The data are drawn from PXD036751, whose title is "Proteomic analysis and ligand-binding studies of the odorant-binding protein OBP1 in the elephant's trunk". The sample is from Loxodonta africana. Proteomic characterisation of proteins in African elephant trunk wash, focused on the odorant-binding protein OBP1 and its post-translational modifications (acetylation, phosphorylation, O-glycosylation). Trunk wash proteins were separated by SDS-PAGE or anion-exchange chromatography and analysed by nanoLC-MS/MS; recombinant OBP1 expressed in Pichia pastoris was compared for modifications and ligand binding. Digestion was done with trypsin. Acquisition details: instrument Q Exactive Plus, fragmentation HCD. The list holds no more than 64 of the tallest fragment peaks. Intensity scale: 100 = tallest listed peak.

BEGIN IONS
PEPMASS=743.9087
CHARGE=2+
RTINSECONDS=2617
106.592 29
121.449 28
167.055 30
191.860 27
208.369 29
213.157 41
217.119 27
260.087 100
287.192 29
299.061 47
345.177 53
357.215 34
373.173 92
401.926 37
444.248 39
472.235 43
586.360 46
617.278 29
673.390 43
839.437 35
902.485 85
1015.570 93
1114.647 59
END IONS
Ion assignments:
- IV internal, 213.157
- b3, 260.087
- a4, 345.177
- b4, 373.173
- a5, 444.248
- b5, 472.235
- y6, 586.360
- y7, 673.390
- y9, 902.485
- y10, 1015.570
- y11, 1114.647
Peptide: SGDIVLTQSPASLAK
Confidence: tentative, 45%
Also possible: SGDIVITQSPASLAK, tentative, 45%